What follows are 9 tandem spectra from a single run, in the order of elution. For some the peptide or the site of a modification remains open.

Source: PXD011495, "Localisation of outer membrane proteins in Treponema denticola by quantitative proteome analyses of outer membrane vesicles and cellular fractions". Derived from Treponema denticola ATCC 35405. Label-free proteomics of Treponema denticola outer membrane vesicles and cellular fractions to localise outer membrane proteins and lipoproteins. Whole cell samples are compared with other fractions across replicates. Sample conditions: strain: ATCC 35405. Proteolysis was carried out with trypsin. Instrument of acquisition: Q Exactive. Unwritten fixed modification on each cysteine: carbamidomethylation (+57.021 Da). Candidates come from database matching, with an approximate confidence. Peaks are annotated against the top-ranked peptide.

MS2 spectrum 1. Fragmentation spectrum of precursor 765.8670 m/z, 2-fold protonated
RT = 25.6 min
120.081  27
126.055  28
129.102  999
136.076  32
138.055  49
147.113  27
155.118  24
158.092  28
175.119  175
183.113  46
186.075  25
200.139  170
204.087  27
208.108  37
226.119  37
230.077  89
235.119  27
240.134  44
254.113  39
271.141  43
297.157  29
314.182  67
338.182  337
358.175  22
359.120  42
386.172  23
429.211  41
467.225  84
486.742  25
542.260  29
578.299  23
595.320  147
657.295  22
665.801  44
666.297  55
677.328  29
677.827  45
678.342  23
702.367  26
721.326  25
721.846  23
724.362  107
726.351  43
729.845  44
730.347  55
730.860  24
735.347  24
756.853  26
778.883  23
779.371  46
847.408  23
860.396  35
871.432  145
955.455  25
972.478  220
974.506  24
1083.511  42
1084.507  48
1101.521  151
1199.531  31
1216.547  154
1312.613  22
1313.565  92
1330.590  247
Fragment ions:
175.119	y(1) +R
338.182	y(2) +Y
467.225	y(3) +E
595.320	y(4) +K
724.362	y(5) +E
871.432	y(6) +F
972.478	y(7) +T
486.742	y(7) 2+
1101.521	y(8) +E
1216.547	y(9) +D
1330.590	y(10) +N
665.801	y(10) 2+
729.845	y(11) 2+ +K
200.139	b(2) +AK
314.182	b(3) +N
429.211	b(4) +D
158.092	y(1)-NH3
578.299	y(4)-NH3
955.455	y(7)-NH3
1083.511	y(8)-H2O
542.260	y(8)-H2O 2+
1199.531	y(9)-NH3
1313.565	y(10)-NH3
721.326	y(11)-NH3 2+
183.113	b(2)-NH3
297.157	b(3)-NH3
756.853	precursor-NH3 2+
230.077	ND internal
358.175	KND internal
359.120	NDE internal
120.081	imm F
136.076	imm Y
666.297	y(10) 2+ 13C
730.347	y(11) 2+ 13C
1084.507	y(8)-H2O 13C
Leading candidate: AKNDETFEKEYR selected as M+1
Confidence: secure
Other possibilities: -
Modifications: none
Chemical formula: C66H100N18O24
Monoisotopic mass: 1528.7158 Da
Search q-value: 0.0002
Species: Treponema denticola

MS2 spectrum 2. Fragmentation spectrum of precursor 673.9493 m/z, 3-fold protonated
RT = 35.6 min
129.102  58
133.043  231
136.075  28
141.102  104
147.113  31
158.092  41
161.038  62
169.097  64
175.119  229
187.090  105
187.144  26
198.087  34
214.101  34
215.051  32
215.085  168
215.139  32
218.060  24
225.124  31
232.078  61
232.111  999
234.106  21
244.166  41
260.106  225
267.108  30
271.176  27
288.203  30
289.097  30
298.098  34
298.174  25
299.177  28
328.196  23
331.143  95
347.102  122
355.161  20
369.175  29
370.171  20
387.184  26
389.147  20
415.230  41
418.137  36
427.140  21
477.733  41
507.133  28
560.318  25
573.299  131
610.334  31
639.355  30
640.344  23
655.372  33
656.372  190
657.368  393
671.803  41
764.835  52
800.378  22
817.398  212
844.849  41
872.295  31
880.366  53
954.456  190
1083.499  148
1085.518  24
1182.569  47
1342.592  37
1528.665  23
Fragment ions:
175.119	y(1) +R
288.203	y(2) +L
560.318	y(5) +SNA
657.368	y(6) +P
817.398	y(7) +C
954.456	y(8) +H
477.733	y(8) 2+
1083.499	y(9) +E
1182.569	y(10) +V
1342.592	y(11) +C
671.803	y(11) 2+
1528.665	y(13) +GE
764.835	y(13) 2+
844.849	y(14) 2+ +C
880.366	y(15) 2+ +A
260.106	b(2) +CV
331.143	b(3) +A
158.092	y(1)-NH3
271.176	y(2)-NH3
639.355	y(6)-H2O
640.344	y(6)-NH3
800.378	y(7)-NH3
133.043	a(1)
232.111	a(2)
218.060	CG internal
267.108	EH internal
289.097	ACG internal
298.098	HC internal
347.102	CGE internal
370.171	PSNA internal
389.147	ECV internal
418.137	ACGE internal
427.140	EHC internal
507.133	CGEC internal
Leading candidate: CVACGECVEHCPSNALR selected as M+1
Confidence: secure
Other possibilities: -
Modifications: only the fixed ones
Chemical formula: C78H127N27O28S4
Monoisotopic mass: 2017.8227 Da
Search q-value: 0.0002
Species: Treponema denticola

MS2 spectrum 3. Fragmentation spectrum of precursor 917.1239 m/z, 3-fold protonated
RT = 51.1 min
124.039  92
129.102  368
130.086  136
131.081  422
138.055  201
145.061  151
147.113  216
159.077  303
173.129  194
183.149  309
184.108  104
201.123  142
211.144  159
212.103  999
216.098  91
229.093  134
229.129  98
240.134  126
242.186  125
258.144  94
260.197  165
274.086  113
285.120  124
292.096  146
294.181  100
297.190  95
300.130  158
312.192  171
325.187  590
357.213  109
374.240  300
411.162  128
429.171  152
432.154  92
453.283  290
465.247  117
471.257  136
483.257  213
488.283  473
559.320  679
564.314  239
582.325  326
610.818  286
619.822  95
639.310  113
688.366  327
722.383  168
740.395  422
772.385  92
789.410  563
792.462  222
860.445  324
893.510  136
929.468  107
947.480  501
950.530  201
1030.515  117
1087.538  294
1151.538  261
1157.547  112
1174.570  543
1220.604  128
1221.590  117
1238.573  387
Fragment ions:
147.113	y(1) +K
260.197	y(2) +L
374.240	y(3) +N
488.283	y(4) +N
559.320	y(5) +A
688.366	y(6) +E
789.410	y(7) +T
860.445	y(8) +A
947.480	y(9) +S
1151.538	y(11) +GM[Oxidation]
1238.573	y(12) +S
159.077	b(2) +SA
483.257	b(5) +PNL
740.395	b(7) +KE
950.530	b(9) +PI
129.102	y(1)-H2O
130.086	y(1)-NH3
242.186	y(2)-H2O
357.213	y(3)-NH3
471.257	y(4)-NH3
772.385	y(7)-NH3
929.468	y(9)-H2O
1030.515	y(10)-CH4SO
1087.538	y(11)-CH4SO
1174.570	y(12)-CH4SO
465.247	b(5)-H2O
722.383	b(7)-H2O
131.081	a(2)
145.061	GS internal
173.129	SI-CO internal
183.149	PI-CO internal
184.108	PN-CO internal
201.123	SI internal
211.144	PI internal
212.103	PN internal
216.098	TGG internal
229.093	NN internal
240.134	KE-H2O internal
258.144	KE internal
274.086	SGM[Oxidation]-H2O internal
292.096	SGM[Oxidation] internal
294.181	PIT-H2O internal
300.130	ANN internal
312.192	PIT internal
325.187	PNL internal
429.171	EANN internal
453.283	PNLK internal
582.325	PNLKE internal
Leading candidate: SAPNLKEPITGGSGSISGM[Oxidation]SATEANNLK selected as M+2
Confidence: secure
Other possibilities: -
Modifications: oxidation on M19
Chemical formula: C113H191N33O44S
Monoisotopic mass: 2746.3443 Da
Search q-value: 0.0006
Species: Treponema denticola

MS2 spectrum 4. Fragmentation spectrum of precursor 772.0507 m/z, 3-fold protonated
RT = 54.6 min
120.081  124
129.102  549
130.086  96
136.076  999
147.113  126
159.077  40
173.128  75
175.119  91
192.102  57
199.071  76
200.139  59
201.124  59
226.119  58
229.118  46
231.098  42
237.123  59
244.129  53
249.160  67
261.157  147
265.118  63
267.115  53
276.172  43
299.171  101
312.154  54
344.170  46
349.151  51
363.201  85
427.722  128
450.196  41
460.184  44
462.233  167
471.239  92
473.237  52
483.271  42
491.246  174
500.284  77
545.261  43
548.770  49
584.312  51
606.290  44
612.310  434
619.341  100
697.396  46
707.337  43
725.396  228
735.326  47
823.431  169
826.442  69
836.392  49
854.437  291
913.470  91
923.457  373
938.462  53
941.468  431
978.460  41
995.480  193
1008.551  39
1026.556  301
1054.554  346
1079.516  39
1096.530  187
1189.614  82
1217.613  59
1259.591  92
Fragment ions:
147.113	y(1) +K
261.157	y(2) +N
491.246	y(4) +TE
619.341	y(5) +K
823.431	y(7) +GF
938.462	y(8) +D
995.480	y(9) +G
1096.530	y(10) +T
548.770	y(10) 2+
1259.591	y(11) +Y
483.271	b(5)
612.310	b(6) +E
725.396	b(7) +L
363.201	b(7) 2+
854.437	b(8) +E
427.722	b(8) 2+
941.468	b(9) +S
471.239	b(9) 2+
1054.554	b(10) +L
1217.613	b(11) +Y
129.102	y(1)-H2O
130.086	y(1)-NH3
244.129	y(2)-NH3
473.237	y(4)-H2O
237.123	y(4)-H2O 2+
978.460	y(9)-NH3
923.457	b(9)-H2O
462.233	b(9)-H2O 2+
584.312	a(6)
697.396	a(7)
826.442	a(8)
913.470	a(9)
1026.556	a(10)
159.077	GT internal
173.128	SL-CO internal
201.124	SL internal
226.119	PAG internal
231.098	TE internal
265.118	YT internal
276.172	FK internal
120.081	imm F
136.076	imm Y
Leading candidate: RPAGTELESLYTGDGFKTENK selected as M+1
Confidence: secure
Other possibilities: -
Modifications: none
Chemical formula: C100H157N27O36
Monoisotopic mass: 2312.1285 Da
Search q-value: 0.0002
Species: Treponema denticola

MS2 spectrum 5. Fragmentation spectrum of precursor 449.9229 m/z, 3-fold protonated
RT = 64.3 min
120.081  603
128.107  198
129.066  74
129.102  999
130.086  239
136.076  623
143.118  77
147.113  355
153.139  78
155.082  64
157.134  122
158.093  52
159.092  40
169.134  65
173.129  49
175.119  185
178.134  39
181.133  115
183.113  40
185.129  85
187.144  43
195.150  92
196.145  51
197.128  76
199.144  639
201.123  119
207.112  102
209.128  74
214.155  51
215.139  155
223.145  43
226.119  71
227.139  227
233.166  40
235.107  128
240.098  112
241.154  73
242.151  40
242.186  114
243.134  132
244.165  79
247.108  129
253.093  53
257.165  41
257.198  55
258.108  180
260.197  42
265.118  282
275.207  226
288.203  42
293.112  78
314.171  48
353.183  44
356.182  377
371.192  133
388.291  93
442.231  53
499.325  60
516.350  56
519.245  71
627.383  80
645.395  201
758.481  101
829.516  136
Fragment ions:
147.113	y(1) +K
275.207	y(2) +K
388.291	y(3) +I
516.350	y(4) +Q
645.395	y(5) +E
758.481	y(6) +I
829.516	y(7) +A
227.139	b(2) +[Acetyl]-AL
356.182	b(3) +E
519.245	b(4) +Y
129.102	y(1)-H2O
130.086	y(1)-NH3
257.198	y(2)-H2O
499.325	y(4)-NH3
627.383	y(5)-H2O
209.128	b(2)-H2O
199.144	a(2)
314.171	AIE internal
353.183	IEQ-H2O internal
371.192	IEQ internal
442.231	AIEQ internal
136.076	imm Y
Leading candidate: [Acetyl]-ALEYAIEQIKK
Confidence: probable
Other possibilities: -
Modifications: acetylation on the N-terminus
Chemical formula: C62H102N14O19
Monoisotopic mass: 1346.7446 Da
Error: +1.7 ppm
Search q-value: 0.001
Species: Treponema denticola

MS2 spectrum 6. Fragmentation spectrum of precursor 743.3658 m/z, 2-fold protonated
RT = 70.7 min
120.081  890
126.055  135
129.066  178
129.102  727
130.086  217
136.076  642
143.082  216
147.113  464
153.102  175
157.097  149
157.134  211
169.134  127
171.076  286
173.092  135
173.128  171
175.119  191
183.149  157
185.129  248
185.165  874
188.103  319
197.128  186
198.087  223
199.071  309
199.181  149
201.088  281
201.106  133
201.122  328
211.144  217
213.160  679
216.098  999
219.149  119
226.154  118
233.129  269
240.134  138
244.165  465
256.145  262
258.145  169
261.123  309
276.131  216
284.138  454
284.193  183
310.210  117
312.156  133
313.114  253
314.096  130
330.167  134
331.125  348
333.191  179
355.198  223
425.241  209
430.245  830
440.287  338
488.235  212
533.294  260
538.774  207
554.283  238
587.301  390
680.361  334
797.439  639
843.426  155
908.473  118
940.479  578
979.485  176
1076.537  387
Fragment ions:
147.113	y(1) +K
533.294	y(5)
680.361	y(6) +F
843.426	y(7) +Y
940.479	y(8) +P
216.098	b(2) +NT
331.125	b(3) +D
129.102	y(1)-H2O
130.086	y(1)-NH3
258.145	y(2)-H2O
198.087	b(2)-H2O
199.071	b(2)-NH3
313.114	b(3)-H2O
314.096	b(3)-NH3
188.103	a(2)
312.156	TDL-H2O internal
330.167	TDL internal
120.081	imm F
136.076	imm Y
Leading candidate: NTDLTPYFGSLEK selected as M+1
Confidence: secure
Other possibilities: -
Modifications: none
Chemical formula: C67H101N15O23
Monoisotopic mass: 1483.7195 Da
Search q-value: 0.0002
Species: Treponema denticola

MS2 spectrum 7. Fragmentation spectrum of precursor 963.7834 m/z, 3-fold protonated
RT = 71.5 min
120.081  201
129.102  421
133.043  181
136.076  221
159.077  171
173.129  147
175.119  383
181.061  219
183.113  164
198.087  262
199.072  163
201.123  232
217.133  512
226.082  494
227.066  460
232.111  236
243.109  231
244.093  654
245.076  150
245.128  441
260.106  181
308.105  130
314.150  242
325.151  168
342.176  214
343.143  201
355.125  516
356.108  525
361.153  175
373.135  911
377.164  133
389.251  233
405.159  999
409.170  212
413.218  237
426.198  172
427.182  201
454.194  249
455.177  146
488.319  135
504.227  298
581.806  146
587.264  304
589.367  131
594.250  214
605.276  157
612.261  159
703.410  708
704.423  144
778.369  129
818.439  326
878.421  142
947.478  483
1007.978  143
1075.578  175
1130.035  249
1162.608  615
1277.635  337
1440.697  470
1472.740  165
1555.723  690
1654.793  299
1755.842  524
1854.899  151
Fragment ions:
175.119	y(1) +R
389.251	y(3) +TL
488.319	y(4) +V
589.367	y(5) +T
703.410	y(6) +N
818.439	y(7) +D
947.478	y(8) +E
1075.578	y(9) +K
1162.608	y(10) +S
581.806	y(10) 2+
1277.635	y(11) +D
1440.697	y(12) +Y
1555.723	y(13) +D
778.369	y(13) 2+
1654.793	y(14) +V
1755.842	y(15) +T
878.421	y(15) 2+
1854.899	y(16) +V
1007.978	y(17) 2+ +C
1130.035	y(19) 2+ +PF
244.093	b(2) +QD
373.135	b(3) +E
226.082	b(2)-H2O
227.066	b(2)-NH3
355.125	b(3)-H2O
356.108	b(3)-NH3
454.194	b(4)-H2O
455.177	b(4)-NH3
612.261	b(6)-H2O
159.077	GT internal
173.129	VT-CO internal
183.113	VT-H2O internal
201.123	VT internal
217.133	PF-CO internal
232.111	CV-CO internal
245.076	DE internal
245.128	PF internal
260.106	CV internal
308.105	FC internal
343.143	CVT-H2O internal
361.153	CVT internal
405.159	PFC internal
504.227	PFCV internal
605.276	PFCVT internal
120.081	imm F
133.043	imm C(cam)
136.076	imm Y
Leading candidate: QDEVGTPFCVTVDYDSKEDNTVTLR selected as M+1
Confidence: secure
Other possibilities: -
Modifications: only the fixed ones
Chemical formula: C122H190N32O47S
Monoisotopic mass: 2887.3182 Da
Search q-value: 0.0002
Species: Treponema denticola

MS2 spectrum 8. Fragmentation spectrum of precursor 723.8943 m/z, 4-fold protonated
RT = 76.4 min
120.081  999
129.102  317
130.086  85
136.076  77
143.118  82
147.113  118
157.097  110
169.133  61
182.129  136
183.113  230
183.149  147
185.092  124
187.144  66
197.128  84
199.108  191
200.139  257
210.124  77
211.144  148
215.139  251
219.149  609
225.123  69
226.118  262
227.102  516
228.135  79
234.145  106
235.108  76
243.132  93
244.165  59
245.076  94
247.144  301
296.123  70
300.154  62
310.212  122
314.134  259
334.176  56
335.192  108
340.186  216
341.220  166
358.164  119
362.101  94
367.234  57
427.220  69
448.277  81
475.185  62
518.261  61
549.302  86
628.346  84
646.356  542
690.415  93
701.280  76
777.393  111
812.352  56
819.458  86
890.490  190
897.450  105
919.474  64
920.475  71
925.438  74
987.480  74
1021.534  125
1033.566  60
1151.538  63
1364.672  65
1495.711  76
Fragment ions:
147.113	y(1) +K
549.302	y(5)
777.393	y(7) +MP
228.135	b(2) +QV
646.356	b(6)
129.102	y(1)-H2O
130.086	y(1)-NH3
210.124	b(2)-H2O
628.346	b(6)-H2O
987.480	b(9)-NH3
200.139	a(2)
310.212	PIV internal
120.081	imm F
Leading candidate: QVFASIDKDLPQPIVVVQHMPPGFTK selected as M+1
Confidence: uncertain
Other possibilities: -

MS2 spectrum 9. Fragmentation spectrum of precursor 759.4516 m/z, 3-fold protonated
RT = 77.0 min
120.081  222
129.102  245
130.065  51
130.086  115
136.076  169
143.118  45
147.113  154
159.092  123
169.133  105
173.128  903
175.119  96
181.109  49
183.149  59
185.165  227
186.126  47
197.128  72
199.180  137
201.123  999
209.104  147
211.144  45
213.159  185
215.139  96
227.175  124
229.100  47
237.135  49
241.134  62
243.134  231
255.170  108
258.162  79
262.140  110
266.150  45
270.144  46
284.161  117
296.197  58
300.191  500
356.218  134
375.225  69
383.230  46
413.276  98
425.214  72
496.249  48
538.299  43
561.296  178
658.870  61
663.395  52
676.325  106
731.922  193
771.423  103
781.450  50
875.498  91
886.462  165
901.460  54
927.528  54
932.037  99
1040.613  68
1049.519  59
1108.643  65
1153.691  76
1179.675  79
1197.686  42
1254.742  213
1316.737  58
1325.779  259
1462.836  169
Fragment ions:
147.113	y(1) +K
262.140	y(2) +D
375.225	y(3) +L
771.423	y(7)
927.528	y(8) +R
1040.613	y(9) +L
1153.691	y(10) +L
1254.742	y(11) +T
1325.779	y(12) +A
663.395	y(12) 2+
1462.836	y(13) +H
731.922	y(13) 2+
781.450	y(14) 2+ +V
875.498	y(16) 2+ +ST
932.037	y(17) 2+ +L
201.123	b(2) +SL
300.191	b(3) +V
413.276	b(4) +I
129.102	y(1)-H2O
130.086	y(1)-NH3
173.128	a(2)
181.109	HA-CO internal
183.149	PI-CO internal
185.165	LV-CO internal
197.128	TL-H2O internal
199.180	IL-CO internal
209.104	HA internal
211.144	PI internal
213.159	LV internal
215.139	TL internal
227.175	IL internal
237.135	VH internal
243.134	EL internal
425.214	STVH internal
Leading candidate: SLVILSTVHATLLRPIGELDK selected as M+1
Confidence: secure
Other possibilities: -
Modifications: none
Chemical formula: C103H179N27O30
Monoisotopic mass: 2274.3311 Da
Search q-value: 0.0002
Species: Treponema denticola